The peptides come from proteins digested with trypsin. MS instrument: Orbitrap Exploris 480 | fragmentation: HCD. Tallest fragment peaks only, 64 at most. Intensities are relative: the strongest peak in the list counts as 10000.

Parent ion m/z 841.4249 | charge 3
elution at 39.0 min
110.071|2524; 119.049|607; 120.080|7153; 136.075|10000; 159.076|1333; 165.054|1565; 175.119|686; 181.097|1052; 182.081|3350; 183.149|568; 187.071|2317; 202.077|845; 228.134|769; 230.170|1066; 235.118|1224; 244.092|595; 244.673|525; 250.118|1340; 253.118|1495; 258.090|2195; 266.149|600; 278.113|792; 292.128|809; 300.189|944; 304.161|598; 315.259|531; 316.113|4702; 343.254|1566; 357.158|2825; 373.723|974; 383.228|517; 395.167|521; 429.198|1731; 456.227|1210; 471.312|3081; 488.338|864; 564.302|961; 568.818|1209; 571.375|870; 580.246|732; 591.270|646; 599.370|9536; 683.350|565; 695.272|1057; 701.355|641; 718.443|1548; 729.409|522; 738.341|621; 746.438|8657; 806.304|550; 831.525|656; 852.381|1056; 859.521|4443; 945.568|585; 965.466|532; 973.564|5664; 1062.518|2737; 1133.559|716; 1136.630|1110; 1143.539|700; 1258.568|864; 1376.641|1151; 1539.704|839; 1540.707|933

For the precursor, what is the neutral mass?
Computed: 2521.253 Da. Method: (m/z − 1.00728) × 3.

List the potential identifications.
[+229.1629]-LQQFLNYQDGQEQHPTLAY
Reliability: very high
Also possible: n/a

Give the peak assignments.
136.075 (imm(Y)), 599.370 (b3), 746.438 (b4), 120.080 (imm(F)), 973.564 (b6), 859.521 (b5), 182.081 (y1), 471.312 (b2), 110.071 (imm(H)), 343.254 (b1), 718.443 (a4), 253.118 (y2), 250.118 (internal NY-28), 235.118 (internal HP), 1136.630 (b7), 230.170 (tag ion), 564.302 (y5), 571.375 (a3), 1258.568 (y11), 292.128 (internal YQ), 278.113 (internal NY), 228.134 (internal LN), 1143.539 (y10), 831.525 (a5), 701.355 (y6), 244.092 (internal QD), 945.568 (a6), 683.350 (y6-18), 315.259 (a1), 729.409 (b4-17), 395.167 (internal EQH), 383.228 (internal PTLA)

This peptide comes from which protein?
3,4-dihydroxy-2-butanone 4-phosphate synthase (ribB, A0A411DK72, Chryseobacterium indologenes), residues 309 to 327.